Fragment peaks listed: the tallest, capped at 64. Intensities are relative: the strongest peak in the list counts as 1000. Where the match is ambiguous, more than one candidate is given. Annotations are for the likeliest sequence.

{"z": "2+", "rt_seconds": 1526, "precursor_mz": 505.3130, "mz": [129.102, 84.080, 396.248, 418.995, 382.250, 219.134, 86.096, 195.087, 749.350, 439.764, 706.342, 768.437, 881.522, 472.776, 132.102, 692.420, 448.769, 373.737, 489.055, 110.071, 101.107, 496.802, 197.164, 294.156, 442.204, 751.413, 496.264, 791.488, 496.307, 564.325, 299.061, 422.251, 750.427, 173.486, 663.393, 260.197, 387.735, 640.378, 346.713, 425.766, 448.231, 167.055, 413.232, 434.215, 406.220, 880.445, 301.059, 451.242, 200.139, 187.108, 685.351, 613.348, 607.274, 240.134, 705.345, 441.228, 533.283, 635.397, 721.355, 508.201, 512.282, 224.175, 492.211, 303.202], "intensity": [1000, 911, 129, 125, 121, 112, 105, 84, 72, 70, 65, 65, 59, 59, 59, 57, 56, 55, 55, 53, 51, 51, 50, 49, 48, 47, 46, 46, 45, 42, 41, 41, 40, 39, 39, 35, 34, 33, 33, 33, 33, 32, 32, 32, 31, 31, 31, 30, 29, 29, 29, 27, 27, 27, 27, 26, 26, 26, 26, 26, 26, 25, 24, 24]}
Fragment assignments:
132.10	y1
219.13	y2
512.28	y5
640.38	y6
768.44	y7
881.52	y8
692.42	b6
346.71	b6(2+)
791.49	b7
396.25	b7(2+)
439.76	b8(2+)
750.43	y7-H2O
751.41	y7-NH3
224.18	b2-H2O
387.74	b7-NH3(2+)
101.11	a1
496.31	precursor-H2O(2+)
496.80	precursor-NH3(2+)
294.16	int GHV
422.25	int KGHV
451.24	int QKGH
84.08	immonium K-NH3
86.10	immonium L/I
110.07	immonium H
Putative peptide: KLQKGHVSL 0.98
PTMs: none; Molecular formula: C45H80N14O12; From protein: E3 SUMO-protein ligase RanBP2 (RANBP2, P49792); Precursor neutral mass: 1008.611 Da

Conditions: The sample material stems from Homo sapiens. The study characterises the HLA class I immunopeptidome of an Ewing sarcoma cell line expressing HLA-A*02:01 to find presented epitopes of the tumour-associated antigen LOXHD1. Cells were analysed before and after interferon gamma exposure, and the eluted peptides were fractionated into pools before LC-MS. These peptides were analyzed without prior protease digestion. The spectra come from Orbitrap Fusion, and fragmentation was by HCD.